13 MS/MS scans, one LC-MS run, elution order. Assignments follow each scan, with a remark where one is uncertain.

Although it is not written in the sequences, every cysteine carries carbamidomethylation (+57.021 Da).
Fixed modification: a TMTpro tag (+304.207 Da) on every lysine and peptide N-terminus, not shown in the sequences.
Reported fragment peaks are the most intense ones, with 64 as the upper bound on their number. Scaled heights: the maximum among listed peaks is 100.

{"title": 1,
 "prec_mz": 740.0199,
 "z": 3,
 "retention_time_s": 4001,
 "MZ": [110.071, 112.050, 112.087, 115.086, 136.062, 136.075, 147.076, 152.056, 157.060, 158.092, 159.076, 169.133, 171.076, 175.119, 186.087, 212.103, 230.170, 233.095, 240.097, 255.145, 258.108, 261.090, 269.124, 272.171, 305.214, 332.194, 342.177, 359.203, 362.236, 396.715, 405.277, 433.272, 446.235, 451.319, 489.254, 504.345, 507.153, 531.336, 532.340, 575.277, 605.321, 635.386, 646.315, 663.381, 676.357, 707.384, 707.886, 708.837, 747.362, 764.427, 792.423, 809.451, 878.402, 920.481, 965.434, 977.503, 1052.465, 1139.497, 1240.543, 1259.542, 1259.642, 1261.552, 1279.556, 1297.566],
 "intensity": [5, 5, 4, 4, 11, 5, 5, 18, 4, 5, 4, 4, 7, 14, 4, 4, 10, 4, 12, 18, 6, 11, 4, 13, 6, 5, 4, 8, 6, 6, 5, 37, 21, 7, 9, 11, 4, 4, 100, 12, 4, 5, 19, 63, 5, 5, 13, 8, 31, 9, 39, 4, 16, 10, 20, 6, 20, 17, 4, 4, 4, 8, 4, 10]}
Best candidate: GAVMEQGTSSSMTAESSPR isolated at M+1
Chance of being right: 99%
Other contenders: none in contention
Peak assignments:
112.087 → imm R-NH3
158.092 → y(1)-NH3
159.076 → GT internal
175.119 → y(1)
186.087 → QG internal
233.095 → MT internal
240.097 → EQ-H2O internal
255.145 → y(2)-NH3
258.108 → EQ internal
261.090 → ME internal
272.171 → y(2)
305.214 → cleaved tag
342.177 → y(3)-NH3
359.203 → y(3)
362.236 → b(1)
405.277 → a(2)
433.272 → b(2)
446.235 → y(4)
504.345 → a(3)
532.340 → b(3)
575.277 → y(5)
635.386 → a(4)
646.315 → y(6)
663.381 → b(4)
747.362 → y(7)
764.427 → a(5)
792.423 → b(5)
878.402 → y(8)
920.481 → b(6)
965.434 → y(9)
977.503 → b(7)
1052.465 → y(10)
1139.497 → y(11)
1240.543 → y(12)
1279.556 → y(13)-H2O
1297.566 → y(13)

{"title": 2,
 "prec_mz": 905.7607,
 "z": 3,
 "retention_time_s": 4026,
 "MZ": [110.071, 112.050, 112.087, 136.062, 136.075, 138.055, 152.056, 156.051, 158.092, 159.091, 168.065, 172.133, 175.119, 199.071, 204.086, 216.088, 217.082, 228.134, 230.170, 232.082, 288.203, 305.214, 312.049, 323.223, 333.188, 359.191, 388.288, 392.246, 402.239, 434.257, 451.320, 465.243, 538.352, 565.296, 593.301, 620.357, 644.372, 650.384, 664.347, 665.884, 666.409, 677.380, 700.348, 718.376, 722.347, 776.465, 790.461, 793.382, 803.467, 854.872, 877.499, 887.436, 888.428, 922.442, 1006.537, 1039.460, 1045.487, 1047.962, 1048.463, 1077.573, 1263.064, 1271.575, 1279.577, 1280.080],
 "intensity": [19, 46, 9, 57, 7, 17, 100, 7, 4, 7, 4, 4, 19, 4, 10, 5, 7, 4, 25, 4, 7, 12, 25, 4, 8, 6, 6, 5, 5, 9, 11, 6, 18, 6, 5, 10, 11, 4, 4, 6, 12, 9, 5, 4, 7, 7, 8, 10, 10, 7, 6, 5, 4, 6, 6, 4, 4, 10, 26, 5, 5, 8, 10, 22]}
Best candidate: SLDGLSEACGGAGSSGSAESGAGGGRR isolated at M+1
Chance of being right: 90%
Other contenders: none in contention
Peak assignments:
112.087 → imm R-NH3
158.092 → y(1)-NH3
175.119 → y(1)
305.214 → cleaved tag
359.191 → y(8)^2+
392.246 → b(1)
620.357 → b(3)
677.380 → b(4)
700.348 → y(8)-NH3
790.461 → b(5)
854.872 → y(20)^2+
877.499 → b(6)
1006.537 → b(7)
1047.962 → y(24)^2+
1048.463 → y(24)^2+ isotope
1077.573 → b(8)

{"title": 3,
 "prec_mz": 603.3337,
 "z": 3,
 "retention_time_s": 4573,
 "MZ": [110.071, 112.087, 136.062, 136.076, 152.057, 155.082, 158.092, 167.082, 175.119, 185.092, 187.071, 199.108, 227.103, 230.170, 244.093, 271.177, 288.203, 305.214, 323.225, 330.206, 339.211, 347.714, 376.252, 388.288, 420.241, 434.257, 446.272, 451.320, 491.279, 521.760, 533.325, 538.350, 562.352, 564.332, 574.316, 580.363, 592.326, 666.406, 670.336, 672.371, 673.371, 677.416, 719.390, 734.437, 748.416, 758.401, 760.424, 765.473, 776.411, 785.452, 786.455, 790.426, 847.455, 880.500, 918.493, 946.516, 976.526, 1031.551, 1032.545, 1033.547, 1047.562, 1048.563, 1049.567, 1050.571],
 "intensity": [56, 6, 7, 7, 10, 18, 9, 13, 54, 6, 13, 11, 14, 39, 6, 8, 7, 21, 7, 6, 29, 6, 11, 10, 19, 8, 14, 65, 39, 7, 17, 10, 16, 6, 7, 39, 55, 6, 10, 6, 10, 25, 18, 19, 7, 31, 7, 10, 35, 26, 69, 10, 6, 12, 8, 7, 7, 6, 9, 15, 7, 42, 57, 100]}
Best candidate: ELGDAHDVQIHLR isolated at M+1
Chance of being right: 98%
Other contenders: none in contention
Peak assignments:
110.071 → imm H
112.087 → imm R-NH3
158.092 → y(1)-NH3
175.119 → y(1)
271.177 → y(2)-NH3
288.203 → y(2)
305.214 → cleaved tag
434.257 → b(1)
521.760 → b(7)^2+
538.350 → y(4)
666.406 → y(5)
719.390 → b(4)
765.473 → y(6)
790.426 → b(5)
880.500 → y(7)

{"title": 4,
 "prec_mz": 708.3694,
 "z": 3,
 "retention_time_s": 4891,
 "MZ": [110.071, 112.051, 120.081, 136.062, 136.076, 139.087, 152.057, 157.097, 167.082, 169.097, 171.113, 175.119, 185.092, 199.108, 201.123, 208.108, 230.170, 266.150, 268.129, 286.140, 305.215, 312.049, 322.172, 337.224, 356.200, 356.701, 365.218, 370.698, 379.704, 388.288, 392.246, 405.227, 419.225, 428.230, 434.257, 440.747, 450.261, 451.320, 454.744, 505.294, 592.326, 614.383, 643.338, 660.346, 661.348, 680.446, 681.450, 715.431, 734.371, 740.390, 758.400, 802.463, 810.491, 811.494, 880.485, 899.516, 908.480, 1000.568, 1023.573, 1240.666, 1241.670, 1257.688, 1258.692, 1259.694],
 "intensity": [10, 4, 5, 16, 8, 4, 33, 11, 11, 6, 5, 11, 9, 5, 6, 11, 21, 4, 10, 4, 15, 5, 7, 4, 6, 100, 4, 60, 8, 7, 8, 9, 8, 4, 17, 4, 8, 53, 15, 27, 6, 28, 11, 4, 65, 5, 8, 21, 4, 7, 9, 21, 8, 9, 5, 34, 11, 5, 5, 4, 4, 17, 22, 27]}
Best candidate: EASS[+79.9663]PPAVTPSTYK
Chance of being right: 98%
Other contenders: none in contention
Peak assignments:
136.076 → imm Y
266.150 → PPA internal
268.129 → TPS-H2O internal
286.140 → TPS internal
305.215 → cleaved tag
365.218 → PPAV internal
434.257 → b(1)
450.261 → y(5)^2+
451.320 → y(1)
505.294 → b(2)
592.326 → b(3)
614.383 → y(2)
661.348 → b(4)-H3PO4
715.431 → y(3)
758.400 → b(5)-H3PO4
802.463 → y(4)
899.516 → y(5)
1000.568 → y(6)

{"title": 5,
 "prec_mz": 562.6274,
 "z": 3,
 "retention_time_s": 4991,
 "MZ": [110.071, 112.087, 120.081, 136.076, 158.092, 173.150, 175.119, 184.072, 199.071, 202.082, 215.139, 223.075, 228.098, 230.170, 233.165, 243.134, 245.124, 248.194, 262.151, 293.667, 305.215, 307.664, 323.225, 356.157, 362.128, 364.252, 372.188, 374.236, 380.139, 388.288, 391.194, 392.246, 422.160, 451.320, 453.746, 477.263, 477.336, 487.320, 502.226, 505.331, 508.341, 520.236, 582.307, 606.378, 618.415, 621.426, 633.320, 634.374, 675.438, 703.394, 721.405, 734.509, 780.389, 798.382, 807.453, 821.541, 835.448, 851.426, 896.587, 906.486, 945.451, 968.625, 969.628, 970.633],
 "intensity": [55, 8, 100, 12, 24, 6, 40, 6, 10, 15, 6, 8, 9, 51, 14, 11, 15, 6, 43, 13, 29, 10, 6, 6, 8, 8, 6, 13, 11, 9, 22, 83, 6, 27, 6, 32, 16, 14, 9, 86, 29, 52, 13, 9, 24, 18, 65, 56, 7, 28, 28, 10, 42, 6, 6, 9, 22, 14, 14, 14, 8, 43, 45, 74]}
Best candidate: SIESNAFIEESR
Chance of being right: 99%
Other contenders: none in contention
Peak assignments:
112.087 → imm R-NH3
120.081 → imm F
158.092 → y(1)-NH3
175.119 → y(1)
184.072 → SN-H2O internal
202.082 → SN internal
215.139 → IE-CO internal
243.134 → IE internal
245.124 → y(2)-NH3
262.151 → y(2)
305.215 → cleaved tag
364.252 → a(1)
391.194 → y(3)
392.246 → b(1)
477.336 → a(2)
487.320 → b(2)-H2O
502.226 → y(4)-H2O
505.331 → b(2)
520.236 → y(4)
606.378 → a(3)
633.320 → y(5)
634.374 → b(3)
703.394 → b(4)-H2O
721.405 → b(4)
780.389 → y(6)
807.453 → a(5)
835.448 → b(5)
851.426 → y(7)
906.486 → b(6)

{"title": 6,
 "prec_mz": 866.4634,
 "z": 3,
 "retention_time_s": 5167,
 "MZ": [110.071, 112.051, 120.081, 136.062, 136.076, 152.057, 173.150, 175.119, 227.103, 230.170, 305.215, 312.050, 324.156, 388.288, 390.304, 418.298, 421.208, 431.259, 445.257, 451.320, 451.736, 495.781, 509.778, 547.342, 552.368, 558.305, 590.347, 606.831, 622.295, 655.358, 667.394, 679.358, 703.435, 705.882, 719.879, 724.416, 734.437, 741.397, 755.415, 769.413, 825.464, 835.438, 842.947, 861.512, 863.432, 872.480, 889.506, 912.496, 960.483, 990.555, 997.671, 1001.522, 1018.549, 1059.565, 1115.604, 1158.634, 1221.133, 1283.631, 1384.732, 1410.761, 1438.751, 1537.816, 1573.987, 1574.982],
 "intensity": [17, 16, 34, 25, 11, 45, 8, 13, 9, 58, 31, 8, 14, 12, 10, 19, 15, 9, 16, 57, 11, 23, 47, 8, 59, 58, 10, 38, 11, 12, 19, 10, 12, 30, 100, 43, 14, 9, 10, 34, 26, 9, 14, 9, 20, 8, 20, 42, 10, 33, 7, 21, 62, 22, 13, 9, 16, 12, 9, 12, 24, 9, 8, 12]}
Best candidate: IERGEEPPPEVFSTGDTK isolated at M+1
Chance of being right: 99%
Other contenders: none in contention
Peak assignments:
120.081 → imm F
227.103 → EP internal
305.215 → cleaved tag
324.156 → EPP internal
390.304 → a(1)
418.298 → b(1)
421.208 → EPPP internal
445.257 → b(5)^2+
451.320 → y(1)
509.778 → b(6)^2+
547.342 → b(2)
552.368 → y(2)
558.305 → b(7)^2+
606.831 → b(8)^2+
655.358 → b(9)^2+
667.394 → y(3)
719.879 → b(10)^2+
724.416 → y(4)
741.397 → y(11)^2+
769.413 → b(11)^2+
825.464 → y(5)
842.947 → b(12)^2+
861.512 → a(5)
872.480 → b(5)-NH3
889.506 → b(5)
912.496 → y(6)
990.555 → a(6)
1001.522 → b(6)-NH3
1018.549 → b(6)
1059.565 → y(7)
1115.604 → b(7)
1158.634 → y(8)
1384.732 → y(10)
1410.761 → a(10)
1438.751 → b(10)
1537.816 → b(11)

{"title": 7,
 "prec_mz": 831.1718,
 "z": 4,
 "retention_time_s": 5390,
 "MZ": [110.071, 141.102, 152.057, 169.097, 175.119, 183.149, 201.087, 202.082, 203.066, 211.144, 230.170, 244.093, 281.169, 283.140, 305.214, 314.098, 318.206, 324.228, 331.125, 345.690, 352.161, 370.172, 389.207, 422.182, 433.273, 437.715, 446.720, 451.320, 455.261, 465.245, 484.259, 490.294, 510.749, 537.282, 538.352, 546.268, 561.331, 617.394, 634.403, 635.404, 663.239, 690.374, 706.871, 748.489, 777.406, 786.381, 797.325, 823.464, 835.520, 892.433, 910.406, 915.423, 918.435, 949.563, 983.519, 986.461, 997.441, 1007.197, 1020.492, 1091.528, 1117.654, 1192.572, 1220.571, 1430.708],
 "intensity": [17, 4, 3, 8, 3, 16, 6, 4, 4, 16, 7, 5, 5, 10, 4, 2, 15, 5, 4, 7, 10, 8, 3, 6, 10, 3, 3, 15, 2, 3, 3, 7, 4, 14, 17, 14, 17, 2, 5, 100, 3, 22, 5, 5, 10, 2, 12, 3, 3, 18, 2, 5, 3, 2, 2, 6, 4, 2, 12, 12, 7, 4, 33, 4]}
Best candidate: ASAGEGDQAHREQ[+0.9840]GKEQAM[+15.9949]FDK isolated at M+2
Chance of being right: 20%
Other contenders: ASAGEGDQAHREQGKEQ[+0.9840]AM[+15.9949]FDK isolated at M+2 [20%]; ASAGEGDQAHREQGKEQAM[+15.9949]FDK isolated at M+3 [15%]; another sequence or form [45%]
Deamidation and a 13C precursor both add about 1 Da.
Peak assignments, assuming the first:
110.071 → imm H
305.214 → cleaved tag
451.320 → y(1)
777.406 → b(6)
892.433 → b(7)
1020.492 → b(8)
1091.528 → b(9)

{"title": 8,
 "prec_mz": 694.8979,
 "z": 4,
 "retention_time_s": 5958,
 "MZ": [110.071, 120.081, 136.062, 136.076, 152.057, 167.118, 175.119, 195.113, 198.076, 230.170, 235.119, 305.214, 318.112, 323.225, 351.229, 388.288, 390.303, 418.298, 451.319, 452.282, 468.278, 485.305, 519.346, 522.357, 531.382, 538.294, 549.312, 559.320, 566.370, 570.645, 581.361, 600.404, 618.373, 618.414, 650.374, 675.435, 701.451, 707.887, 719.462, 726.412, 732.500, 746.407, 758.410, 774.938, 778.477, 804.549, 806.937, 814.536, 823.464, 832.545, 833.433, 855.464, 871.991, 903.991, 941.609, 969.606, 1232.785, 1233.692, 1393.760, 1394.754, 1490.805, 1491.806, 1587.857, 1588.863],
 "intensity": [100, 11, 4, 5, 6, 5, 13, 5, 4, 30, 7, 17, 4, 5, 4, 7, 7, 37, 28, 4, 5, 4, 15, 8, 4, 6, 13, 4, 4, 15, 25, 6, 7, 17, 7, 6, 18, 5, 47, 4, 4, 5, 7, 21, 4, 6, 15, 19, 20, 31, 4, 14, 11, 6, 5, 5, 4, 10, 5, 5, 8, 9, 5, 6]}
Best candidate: LTVTLHPPPTDSTLRPM[+15.9949]FK isolated at M+1
Chance of being right: 80%
Other contenders: LTVTLHPPPTDSTLRP[+15.9949]MFK isolated at M+1 [20%]
These differ only in where the modification sits.
Peak assignments, assuming the first:
110.071 → imm H
120.081 → imm F
167.118 → PP-CO internal
195.113 → PP internal
235.119 → HP internal
305.214 → cleaved tag
390.303 → a(1)
418.298 → b(1)
451.319 → y(1)
485.305 → b(6)^2+
519.346 → b(2)
538.294 → y(11)^3+
570.645 → y(12)^3+
581.361 → y(2)-NH3
600.404 → b(3)-H2O
618.373 → y(8)-CH4SO^2+
618.414 → b(3)
650.374 → y(8)^2+
701.451 → b(4)-H2O
707.887 → y(9)^2+
719.462 → b(4)
726.412 → y(10)-CH4SO^2+
758.410 → y(10)^2+
774.938 → y(11)-CH4SO^2+
778.477 → y(4)-CH4SO
804.549 → a(5)
806.937 → y(11)^2+
814.536 → b(5)-H2O
823.464 → y(12)-CH4SO^2+
832.545 → b(5)
855.464 → y(12)^2+
871.991 → y(13)-CH4SO^2+
903.991 → y(13)^2+
941.609 → a(6)
969.606 → b(6)

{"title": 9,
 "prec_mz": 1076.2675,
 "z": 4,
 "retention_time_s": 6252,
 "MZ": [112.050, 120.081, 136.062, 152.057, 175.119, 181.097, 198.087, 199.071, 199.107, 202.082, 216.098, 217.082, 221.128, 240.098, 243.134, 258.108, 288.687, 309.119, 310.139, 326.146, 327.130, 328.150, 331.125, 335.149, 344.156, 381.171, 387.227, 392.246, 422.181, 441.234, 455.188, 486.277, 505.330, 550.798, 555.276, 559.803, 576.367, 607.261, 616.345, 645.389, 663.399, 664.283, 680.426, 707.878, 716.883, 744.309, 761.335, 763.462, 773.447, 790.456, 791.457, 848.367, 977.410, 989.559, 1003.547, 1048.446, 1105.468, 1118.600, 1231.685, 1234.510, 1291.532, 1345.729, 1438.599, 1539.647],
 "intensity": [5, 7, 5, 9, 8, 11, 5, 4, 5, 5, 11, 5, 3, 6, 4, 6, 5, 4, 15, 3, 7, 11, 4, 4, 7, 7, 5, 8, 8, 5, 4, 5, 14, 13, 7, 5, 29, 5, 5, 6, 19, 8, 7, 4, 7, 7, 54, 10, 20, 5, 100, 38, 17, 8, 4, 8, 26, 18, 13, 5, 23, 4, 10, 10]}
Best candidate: SLASQPTELNSEVLEQSQQSTSLTFGEGAESPGGQSCR isolated at M+1
Chance of being right: 98%
Other contenders: none in contention
Peak assignments:
120.081 → imm F
175.119 → y(1)
181.097 → PT-H2O internal
198.087 → SQ-H2O internal
199.071 → SE-H2O internal
199.107 → PT internal
202.082 → NS internal
216.098 → SQ internal
217.082 → SE internal
240.098 → EQ-H2O internal
243.134 → EL internal
258.108 → EQ internal
310.139 → PTE-H2O internal
326.146 → QSQ-H2O internal
328.150 → PTE internal
331.125 → NSE internal
335.149 → y(2)
344.156 → QSQ internal
381.171 → y(7)^2+
392.246 → b(1)
422.181 → y(3)
441.234 → PTEL internal
505.330 → b(2)
555.276 → PTELN internal
576.367 → b(3)
607.261 → y(5)
645.389 → b(4)-H2O
663.399 → b(4)
664.283 → y(6)
744.309 → y(7)-NH3
761.335 → y(7)
763.462 → a(5)
773.447 → b(5)-H2O
791.457 → b(5)
848.367 → y(8)
977.410 → y(9)
989.559 → b(7)
1048.446 → y(10)
1105.468 → y(11)
1118.600 → b(8)
1231.685 → b(9)
1234.510 → y(12)
1291.532 → y(13)
1345.729 → b(10)
1438.599 → y(14)
1539.647 → y(15)

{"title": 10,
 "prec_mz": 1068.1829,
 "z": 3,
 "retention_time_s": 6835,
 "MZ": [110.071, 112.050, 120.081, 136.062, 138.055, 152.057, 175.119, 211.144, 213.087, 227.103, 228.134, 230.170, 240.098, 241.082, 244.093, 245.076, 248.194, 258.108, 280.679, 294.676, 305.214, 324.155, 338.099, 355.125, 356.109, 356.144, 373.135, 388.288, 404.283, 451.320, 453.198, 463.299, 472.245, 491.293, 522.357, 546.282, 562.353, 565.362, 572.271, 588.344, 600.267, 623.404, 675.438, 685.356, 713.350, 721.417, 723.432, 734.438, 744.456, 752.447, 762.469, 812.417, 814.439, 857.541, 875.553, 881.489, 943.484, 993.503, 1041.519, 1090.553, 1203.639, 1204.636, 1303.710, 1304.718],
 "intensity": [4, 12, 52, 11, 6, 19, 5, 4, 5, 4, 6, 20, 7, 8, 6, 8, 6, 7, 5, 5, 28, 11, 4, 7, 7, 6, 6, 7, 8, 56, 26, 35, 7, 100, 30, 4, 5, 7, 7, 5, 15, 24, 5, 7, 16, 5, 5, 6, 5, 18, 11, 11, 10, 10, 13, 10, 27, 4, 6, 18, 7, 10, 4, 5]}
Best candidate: WPPEEFLVQEDEQDNCEETAK isolated at M+1
Chance of being right: 95%
Other contenders: none in contention
Peak assignments:
120.081 → imm F
227.103 → PE internal
228.134 → VQ internal
240.098 → QE-H2O internal
244.093 → QD internal
245.076 → ED internal
258.108 → QE internal
305.214 → cleaved tag
324.155 → PPE internal
355.125 → QED-H2O internal
356.144 → PEE internal
373.135 → QED internal
451.320 → y(1)
453.198 → PPEE internal
463.299 → a(1)
491.293 → b(1)
522.357 → y(2)
588.344 → b(2)
600.267 → PPEEF internal
623.404 → y(3)
713.350 → PPEEFL internal
734.438 → y(4)-H2O
752.447 → y(4)
814.439 → b(4)
881.489 → y(5)
943.484 → b(5)
1041.519 → y(6)
1090.553 → b(6)
1203.639 → b(7)
1204.636 → b(7) isotope

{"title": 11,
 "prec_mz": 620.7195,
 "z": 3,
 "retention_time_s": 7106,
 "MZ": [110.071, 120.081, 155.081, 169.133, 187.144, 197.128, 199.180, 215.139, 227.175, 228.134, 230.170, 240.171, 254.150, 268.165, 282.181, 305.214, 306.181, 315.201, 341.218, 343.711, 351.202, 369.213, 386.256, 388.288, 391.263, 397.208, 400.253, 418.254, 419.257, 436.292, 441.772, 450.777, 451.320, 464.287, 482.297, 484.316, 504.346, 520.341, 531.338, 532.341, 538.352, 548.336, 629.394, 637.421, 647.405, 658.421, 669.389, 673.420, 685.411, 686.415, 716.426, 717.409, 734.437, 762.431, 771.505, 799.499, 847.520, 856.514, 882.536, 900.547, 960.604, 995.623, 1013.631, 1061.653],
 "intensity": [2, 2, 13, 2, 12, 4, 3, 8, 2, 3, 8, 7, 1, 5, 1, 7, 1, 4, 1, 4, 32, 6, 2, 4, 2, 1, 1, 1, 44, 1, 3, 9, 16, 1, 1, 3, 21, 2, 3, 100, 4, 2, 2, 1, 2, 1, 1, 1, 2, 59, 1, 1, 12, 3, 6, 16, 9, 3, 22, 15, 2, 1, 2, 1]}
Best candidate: NIPGITLLN[-17.0265]VSK
Chance of being right: 75%
Other contenders: another sequence or form [25%]
Peak assignments:
155.081 → PG internal
187.144 → IT-CO internal
197.128 → IT-H2O internal
199.180 → LL-CO internal
215.139 → IT internal
227.175 → LL internal
268.165 → IPG internal
305.214 → cleaved tag
369.213 → PGIT internal
391.263 → a(1)
397.208 → LN[-17.0265]VS internal
419.257 → b(1)
451.320 → y(1)
482.297 → PGITL internal
504.346 → a(2)
520.341 → y(2)-H2O
532.341 → b(2)
538.352 → y(2)
629.394 → b(3)
637.421 → y(3)
658.421 → a(4)
669.389 → b(4)-NH3
686.415 → b(4)
716.426 → y(4)-H2O
717.409 → y(4)-NH3
734.437 → y(4)
771.505 → a(5)
799.499 → b(5)
847.520 → y(5)
882.536 → b(6)-H2O
900.547 → b(6)
960.604 → y(6)
995.623 → b(7)-H2O
1013.631 → b(7)
1061.653 → y(7)

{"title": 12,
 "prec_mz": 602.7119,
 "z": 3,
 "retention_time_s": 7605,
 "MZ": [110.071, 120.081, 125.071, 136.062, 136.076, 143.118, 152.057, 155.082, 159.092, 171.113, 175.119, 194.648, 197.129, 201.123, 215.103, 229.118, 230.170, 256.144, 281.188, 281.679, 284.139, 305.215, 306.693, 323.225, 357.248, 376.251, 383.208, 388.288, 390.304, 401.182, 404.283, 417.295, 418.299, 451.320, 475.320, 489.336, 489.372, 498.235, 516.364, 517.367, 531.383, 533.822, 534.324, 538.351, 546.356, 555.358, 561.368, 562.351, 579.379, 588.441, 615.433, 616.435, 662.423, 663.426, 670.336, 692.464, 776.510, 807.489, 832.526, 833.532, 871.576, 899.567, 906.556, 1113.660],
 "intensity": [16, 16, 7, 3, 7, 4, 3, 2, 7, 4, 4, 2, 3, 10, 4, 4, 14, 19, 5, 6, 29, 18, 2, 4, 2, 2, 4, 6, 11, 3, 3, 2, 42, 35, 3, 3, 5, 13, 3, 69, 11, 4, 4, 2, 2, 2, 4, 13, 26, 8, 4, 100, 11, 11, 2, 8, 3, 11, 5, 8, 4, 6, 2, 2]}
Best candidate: LVVPWVDIQK isolated at M+1
Chance of being right: 99%
Other contenders: none in contention
Peak assignments:
159.092 → imm W
197.129 → VP internal
201.123 → DI-CO internal
215.103 → VD internal
229.118 → DI internal
256.144 → PW-CO internal
281.679 → y(2)-NH3^2+
284.139 → PW internal
305.215 → cleaved tag
383.208 → VPW internal
390.304 → a(1)
401.182 → WVD internal
418.299 → b(1)
451.320 → y(1)
489.372 → a(2)
498.235 → PWVD internal
517.367 → b(2)
561.368 → y(2)-H2O
562.351 → y(2)-NH3
579.379 → y(2)
588.441 → a(3)
616.435 → b(3)
692.464 → y(3)
807.489 → y(4)
871.576 → a(5)
899.567 → b(5)
906.556 → y(5)
1113.660 → b(7)

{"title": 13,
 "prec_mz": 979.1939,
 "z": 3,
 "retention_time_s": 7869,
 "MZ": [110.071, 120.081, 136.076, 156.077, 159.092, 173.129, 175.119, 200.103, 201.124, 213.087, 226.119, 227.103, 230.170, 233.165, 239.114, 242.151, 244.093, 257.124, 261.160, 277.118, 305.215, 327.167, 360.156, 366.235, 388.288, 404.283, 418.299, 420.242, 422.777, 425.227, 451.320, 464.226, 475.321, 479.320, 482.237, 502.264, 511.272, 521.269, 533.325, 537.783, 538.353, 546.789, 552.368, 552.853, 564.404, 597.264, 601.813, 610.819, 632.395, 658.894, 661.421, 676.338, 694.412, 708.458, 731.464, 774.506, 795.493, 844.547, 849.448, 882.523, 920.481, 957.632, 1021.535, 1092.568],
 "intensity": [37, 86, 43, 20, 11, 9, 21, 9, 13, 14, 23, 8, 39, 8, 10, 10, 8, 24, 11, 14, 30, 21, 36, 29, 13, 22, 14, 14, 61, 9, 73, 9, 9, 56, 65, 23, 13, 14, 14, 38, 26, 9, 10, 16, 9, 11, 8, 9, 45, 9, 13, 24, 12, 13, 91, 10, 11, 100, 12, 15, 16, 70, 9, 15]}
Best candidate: DLVVLLFETALLSSGFSLEDPQTH
Chance of being right: 90%
Other contenders: none in contention
Peak assignments:
110.071 → imm H
120.081 → imm F
156.077 → y(1)
239.114 → y(2)-H2O
257.124 → y(2)
305.215 → cleaved tag
327.167 → PQT internal
420.242 → b(1)
464.226 → y(4)-H2O
482.237 → y(4)
533.325 → b(2)
597.264 → y(5)
632.395 → b(3)
731.464 → b(4)
844.547 → b(5)
957.632 → b(6)

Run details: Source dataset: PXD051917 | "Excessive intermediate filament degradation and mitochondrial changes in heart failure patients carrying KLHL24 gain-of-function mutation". The specimen is from Homo sapiens. For digestion, trypsin was used. Instrument: Orbitrap Exploris 480, HCD.